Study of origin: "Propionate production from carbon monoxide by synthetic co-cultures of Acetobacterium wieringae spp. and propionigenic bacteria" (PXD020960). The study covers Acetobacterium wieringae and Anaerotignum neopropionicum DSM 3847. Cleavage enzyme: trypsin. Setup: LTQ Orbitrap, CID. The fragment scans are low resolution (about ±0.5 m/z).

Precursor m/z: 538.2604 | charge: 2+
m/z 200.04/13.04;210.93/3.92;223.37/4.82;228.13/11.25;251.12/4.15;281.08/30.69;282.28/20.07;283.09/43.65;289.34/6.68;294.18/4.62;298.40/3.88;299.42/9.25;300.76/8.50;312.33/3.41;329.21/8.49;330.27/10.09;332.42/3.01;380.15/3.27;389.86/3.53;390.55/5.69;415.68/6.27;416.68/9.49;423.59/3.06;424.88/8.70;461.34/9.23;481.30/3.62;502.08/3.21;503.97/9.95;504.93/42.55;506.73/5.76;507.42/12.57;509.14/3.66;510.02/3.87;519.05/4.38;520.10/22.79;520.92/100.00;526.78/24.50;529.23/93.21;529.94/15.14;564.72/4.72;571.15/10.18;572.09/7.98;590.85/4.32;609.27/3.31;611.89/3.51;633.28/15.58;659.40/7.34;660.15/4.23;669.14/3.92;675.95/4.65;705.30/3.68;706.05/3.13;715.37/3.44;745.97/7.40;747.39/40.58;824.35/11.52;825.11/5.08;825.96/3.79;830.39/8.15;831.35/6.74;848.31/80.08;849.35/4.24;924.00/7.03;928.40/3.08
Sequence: NLTNGDATNR [99%]
Molecular formula: C41H70N16O18
Cleavages seen: 5 of 9
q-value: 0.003
Source protein: Cellulosome-anchoring protein (ancA_4, A0A136WF80)
Protein's organism: Anaerotignum neopropionicum
Order taken from the database: G5-D6, A7-R10
Interpreted peaks: 200.04 a2, 228.13 b2, 329.21 b3, 424.88 y8 2+, 461.34 y4, 481.30 y9 2+, 529.23 prec-H2O 2+, 633.28 y6, 747.39 y7, 830.39 y8-H2O, 848.31 y8, 849.35 y8 iso1